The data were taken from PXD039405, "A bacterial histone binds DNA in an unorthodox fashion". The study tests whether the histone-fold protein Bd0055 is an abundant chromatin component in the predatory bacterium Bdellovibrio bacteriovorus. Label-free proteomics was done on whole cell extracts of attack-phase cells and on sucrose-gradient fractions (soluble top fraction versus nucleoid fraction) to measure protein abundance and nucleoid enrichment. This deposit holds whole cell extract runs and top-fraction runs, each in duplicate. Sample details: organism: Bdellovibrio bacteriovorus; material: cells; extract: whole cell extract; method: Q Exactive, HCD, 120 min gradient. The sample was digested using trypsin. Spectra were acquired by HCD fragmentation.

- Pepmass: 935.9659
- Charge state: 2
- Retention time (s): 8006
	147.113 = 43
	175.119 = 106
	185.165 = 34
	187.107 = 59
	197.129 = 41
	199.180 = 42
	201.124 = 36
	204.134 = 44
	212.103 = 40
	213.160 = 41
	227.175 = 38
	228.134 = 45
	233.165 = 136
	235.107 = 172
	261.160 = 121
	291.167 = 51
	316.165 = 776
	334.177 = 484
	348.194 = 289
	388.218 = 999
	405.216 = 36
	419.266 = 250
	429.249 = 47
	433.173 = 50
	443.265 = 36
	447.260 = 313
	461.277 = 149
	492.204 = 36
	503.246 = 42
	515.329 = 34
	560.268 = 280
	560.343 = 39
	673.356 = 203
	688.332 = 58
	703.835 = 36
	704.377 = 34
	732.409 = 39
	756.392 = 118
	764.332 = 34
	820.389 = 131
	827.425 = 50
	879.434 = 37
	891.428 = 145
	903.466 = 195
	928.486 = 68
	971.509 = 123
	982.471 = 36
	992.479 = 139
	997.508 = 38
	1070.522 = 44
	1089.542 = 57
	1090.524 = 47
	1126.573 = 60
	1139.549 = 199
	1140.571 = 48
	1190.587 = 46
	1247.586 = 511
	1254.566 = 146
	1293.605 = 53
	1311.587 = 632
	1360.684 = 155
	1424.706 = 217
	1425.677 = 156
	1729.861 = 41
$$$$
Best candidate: VSFLIGDFTAM(+15.99)IGDPSGK
ID confidence: almost certain, 99%
Could also be: nothing close
Modifications: oxidation on M11
Chemical formula: C84H131N19O27S
Matched intensity: 76%
Taxon: Bdellovibrio bacteriovorus
Neutral mass: 1869.917 Da
Peaks accounted for: y1 147.113 | b2 187.107 | int. LI-CO 199.180 | y2 204.134 | int. LI 227.175 | int. FL-CO 233.165 | int. SF 235.107 | int. FL 261.160 | y3 291.167 | b3-H2O 316.165 | b3 334.177 | int. SFL 348.194 | y4 388.218 | a4 419.266 | b4-H2O 429.249 | int. M(+15.99)IGD 433.173 | b4 447.260 | int. SFLI 461.277 | y5 503.246 | y6 560.268 | b5 560.343 | y7 673.356 | y14-H2O^2 703.835 | y8-CH4SO 756.392 | y8 820.389 | y9-CH4SO 827.425 | y9 891.428 | y10 992.479 | y11 1139.549 | y13-CH4SO 1247.586 | y12 1254.566 | y13 1311.587